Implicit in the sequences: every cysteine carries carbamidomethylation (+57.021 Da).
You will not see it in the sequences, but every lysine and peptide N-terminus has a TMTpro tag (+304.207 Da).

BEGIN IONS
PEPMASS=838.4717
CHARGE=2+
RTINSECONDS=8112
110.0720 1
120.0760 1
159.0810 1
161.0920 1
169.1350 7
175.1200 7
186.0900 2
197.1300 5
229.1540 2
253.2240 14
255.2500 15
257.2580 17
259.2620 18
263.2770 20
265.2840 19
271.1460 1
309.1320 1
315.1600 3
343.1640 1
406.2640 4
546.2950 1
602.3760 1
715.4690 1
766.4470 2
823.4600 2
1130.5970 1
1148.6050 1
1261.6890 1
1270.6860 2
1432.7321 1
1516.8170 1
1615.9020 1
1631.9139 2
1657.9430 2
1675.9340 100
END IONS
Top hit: TPVLLMLGQEDR, 0.90
Calculated monoisotopic mass: 1674.9299 Da; Mass error: -0.6 ppm; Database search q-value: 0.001; Taxon: Cricetulus griseus; Observed mass: 1674.929 Da; Order not shown by the fragments: P2-L4, L5-D11
Labelled peaks:
| m/z | ion |
|---|---|
| 175.12 | y1 |
| 406.26 | b1 |
| 715.47 | b4 |
| 1270.69 | y11 |
| 1675.93 | p |

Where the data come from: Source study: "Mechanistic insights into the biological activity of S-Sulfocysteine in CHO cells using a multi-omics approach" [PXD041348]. The sample originates from Cricetulus griseus. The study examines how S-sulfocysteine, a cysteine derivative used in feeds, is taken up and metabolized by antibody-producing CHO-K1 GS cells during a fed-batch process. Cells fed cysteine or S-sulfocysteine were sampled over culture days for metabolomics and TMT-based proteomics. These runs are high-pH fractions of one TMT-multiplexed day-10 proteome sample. Conditions of this sample: run type: fraction series; strain: CHO-K1 GS; material: cells; extract: tryptic peptides, high pH reversed-phase fraction; fraction: fraction 3. Protein cleavage by trypsin. Recorded on timsTOF Pro.